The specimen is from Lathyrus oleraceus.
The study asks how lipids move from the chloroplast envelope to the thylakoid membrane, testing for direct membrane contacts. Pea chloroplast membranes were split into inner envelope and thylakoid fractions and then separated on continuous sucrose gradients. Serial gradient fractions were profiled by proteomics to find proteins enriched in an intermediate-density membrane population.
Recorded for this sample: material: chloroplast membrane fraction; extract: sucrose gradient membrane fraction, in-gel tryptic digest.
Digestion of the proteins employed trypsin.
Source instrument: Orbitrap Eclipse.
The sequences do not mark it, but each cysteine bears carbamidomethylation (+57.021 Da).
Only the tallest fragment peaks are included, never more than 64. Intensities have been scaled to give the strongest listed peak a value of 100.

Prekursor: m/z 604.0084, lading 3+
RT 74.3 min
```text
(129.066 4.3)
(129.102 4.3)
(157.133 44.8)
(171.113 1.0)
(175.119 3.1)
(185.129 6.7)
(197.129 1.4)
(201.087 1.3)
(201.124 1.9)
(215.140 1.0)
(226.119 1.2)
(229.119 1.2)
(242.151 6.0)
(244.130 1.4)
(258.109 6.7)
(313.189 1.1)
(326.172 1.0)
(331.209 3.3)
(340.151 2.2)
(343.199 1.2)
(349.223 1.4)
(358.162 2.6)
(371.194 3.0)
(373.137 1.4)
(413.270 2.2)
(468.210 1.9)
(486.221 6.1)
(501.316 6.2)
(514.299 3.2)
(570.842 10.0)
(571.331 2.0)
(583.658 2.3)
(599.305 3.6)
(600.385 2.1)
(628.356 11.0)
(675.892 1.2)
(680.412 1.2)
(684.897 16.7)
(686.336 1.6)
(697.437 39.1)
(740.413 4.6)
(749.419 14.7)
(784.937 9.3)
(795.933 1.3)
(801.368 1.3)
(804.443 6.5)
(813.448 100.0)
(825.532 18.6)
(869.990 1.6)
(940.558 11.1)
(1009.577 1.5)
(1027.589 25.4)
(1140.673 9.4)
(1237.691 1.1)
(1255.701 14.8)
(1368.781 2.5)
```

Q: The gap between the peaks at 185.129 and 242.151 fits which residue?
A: Delta = 57.022; match: glycine (G) (residue mass 57.021).

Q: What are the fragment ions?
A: y(1) +R (175.119) | y(3) +GV (331.209) | y(5) +GL (501.316) | y(6) +V (600.385) | y(7) +P (697.437) | y(7)++ (349.223) | y(8) +K (825.532) | y(8)++ (413.270) | y(9) +D (940.558) | y(10) +S (1027.589) | y(10)++ (514.299) | y(11) +L (1140.673) | y(11)++ (570.842) | y(12) +D (1255.701) | y(12)++ (628.356) | y(13) +L (1368.781) | y(13)++ (684.897) | y(14)++ +E (749.419) | y(15)++ +A (784.937) | y(16)++ +G (813.448) | y(17)++ +I (869.990) | b(2) +AI (185.129) | b(3) +G (242.151) | b(4) +A (313.189) | b(15)++ (740.413) | y(7)-NH3 (680.412) | y(10)-H2O (1009.577) | y(12)-H2O (1237.691) | y(13)-H2O++ (675.892) | y(16)-H2O++ (804.443) | a(2) (157.133) | internal-GA (129.066) | internal-IG (171.113) | internal-PV (197.129) | internal-AE (201.087) | internal-LS (201.124) | internal-LD (229.119) | internal-DK (244.130) | internal-GAE (258.109) | internal-ELD-H2O (340.151) | internal-ELD (358.162) | internal-IGAE (371.194)

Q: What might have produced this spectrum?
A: AIGAELDLSDKPVGLGVR
Reliability: almost certain, 99%

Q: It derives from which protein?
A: Glutaredoxin-dependent peroxiredoxin (KIW84_031438, A0A9D5AXF8, Pisum sativum), residues 164 to 181.

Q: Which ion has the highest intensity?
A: m/z 813.448 corresponds to y(16)++, i.e. the last 16 residues (GAELDLSDKPVGLGVR), charge 2+.